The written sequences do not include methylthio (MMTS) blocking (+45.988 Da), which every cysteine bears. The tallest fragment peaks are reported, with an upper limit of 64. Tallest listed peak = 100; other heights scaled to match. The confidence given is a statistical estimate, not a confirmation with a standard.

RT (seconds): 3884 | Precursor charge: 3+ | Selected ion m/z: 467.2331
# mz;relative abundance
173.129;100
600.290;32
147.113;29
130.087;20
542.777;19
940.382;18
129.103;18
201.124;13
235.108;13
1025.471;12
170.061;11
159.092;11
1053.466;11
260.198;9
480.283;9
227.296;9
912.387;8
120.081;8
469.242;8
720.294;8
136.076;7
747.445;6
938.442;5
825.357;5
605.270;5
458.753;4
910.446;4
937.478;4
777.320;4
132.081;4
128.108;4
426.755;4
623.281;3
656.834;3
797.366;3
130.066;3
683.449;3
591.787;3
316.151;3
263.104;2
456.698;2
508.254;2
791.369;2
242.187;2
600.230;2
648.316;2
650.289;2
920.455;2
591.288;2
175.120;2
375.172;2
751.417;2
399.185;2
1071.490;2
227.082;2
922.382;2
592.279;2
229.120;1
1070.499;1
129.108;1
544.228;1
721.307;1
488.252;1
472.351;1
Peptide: SLDFGERN[+0.9840]GYLK
Assignment confidence: 0.98
Alternative assignments: none found
Mods: deamidation on N8; Molecular formula: C62H94N16O21; Precursor mass error: -0.3 ppm; Neutral mass: 1398.677 Da; Order not shown by the fragments: G5-E6, R7-N8, G9-Y10
Annotation: y1 (147.113); y2 (260.198); y4 (480.283); y6 (751.417); y8 (937.478); y8^2 (469.242); y9^2 (542.777); y10^2 (600.290); y11^2 (656.834); b2 (201.124); b3 (316.151); y1-H2O (129.103); y1-NH3 (130.087); y2-H2O (242.187); y8-NH3 (920.455); y10-H2O^2 (591.288); y11-NH3^2 (648.316); a2 (173.129); internal-LD (229.120); internal-DF-CO (235.108); internal-DF (263.104); F immonium (120.081); Y immonium (136.076); y10-H2O^2+i (591.787)

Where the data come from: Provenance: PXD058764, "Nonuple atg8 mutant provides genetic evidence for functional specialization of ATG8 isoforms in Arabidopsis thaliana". Sampled organism(s): Arabidopsis thaliana. Sample details: strain: Col-0; material: seedlings, 7-day-old; extract: streptavidin pull-down of biotinylated proteins, on-bead trypsin digest. The sample was digested using trypsin. Acquisition: HCD on Orbitrap Exploris 480.